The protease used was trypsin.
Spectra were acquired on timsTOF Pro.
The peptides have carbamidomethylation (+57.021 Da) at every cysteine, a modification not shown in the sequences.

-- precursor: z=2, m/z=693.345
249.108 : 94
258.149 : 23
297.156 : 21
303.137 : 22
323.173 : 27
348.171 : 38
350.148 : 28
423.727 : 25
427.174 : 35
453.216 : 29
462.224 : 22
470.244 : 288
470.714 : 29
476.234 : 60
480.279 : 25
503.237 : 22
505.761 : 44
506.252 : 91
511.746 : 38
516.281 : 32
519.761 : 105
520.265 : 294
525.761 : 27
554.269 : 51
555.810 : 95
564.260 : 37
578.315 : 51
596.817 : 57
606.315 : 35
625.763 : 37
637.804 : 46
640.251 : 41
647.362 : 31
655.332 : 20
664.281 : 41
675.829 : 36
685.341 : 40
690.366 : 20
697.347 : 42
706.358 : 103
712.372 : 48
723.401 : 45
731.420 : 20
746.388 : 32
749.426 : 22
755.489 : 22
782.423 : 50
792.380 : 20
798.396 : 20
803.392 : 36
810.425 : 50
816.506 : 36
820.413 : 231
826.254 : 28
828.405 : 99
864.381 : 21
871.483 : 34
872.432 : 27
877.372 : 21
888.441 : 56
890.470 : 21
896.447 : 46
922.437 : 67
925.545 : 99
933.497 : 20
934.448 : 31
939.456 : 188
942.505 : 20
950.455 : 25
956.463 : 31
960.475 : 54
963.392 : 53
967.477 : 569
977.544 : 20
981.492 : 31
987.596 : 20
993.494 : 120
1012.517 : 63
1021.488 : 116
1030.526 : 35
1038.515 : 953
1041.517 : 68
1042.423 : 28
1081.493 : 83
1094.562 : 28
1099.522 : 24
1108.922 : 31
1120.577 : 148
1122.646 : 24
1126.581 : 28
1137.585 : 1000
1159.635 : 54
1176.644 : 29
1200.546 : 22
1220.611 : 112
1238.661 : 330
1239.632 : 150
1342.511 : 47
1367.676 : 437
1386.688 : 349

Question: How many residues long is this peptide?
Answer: Length: 12 residues.

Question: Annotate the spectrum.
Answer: 249.108 is y2, 348.171 is y3, 578.315 is b5, 706.358 is b6, 820.413 is b7, 967.477 is b8, 1038.515 is b9, 519.761 is b9 2+, 1137.585 is b10, 1041.517 is y9-NH3, 803.392 is b7-NH3, 950.455 is b8-NH3, 1021.488 is b9-NH3, 1220.611 is b11-H2O

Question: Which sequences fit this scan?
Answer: NNVLHQNFAVTE
Estimated confidence: secure, 98%

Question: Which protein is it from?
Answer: Uncharacterized protein (AM587_10008044, A0A0W8BV22), residues 503 to 514; number of other genes with the same peptide: 4.

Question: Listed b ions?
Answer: b5, b6, b7, b8, b9 and b10.

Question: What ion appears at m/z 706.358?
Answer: Identity of m/z 706.358: b6 - the first 6 residues (NNVLHQ), charge 1+.

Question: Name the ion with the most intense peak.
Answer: Identity of m/z 1137.585: b10 - the first 10 residues (NNVLHQNFAV), charge 1+.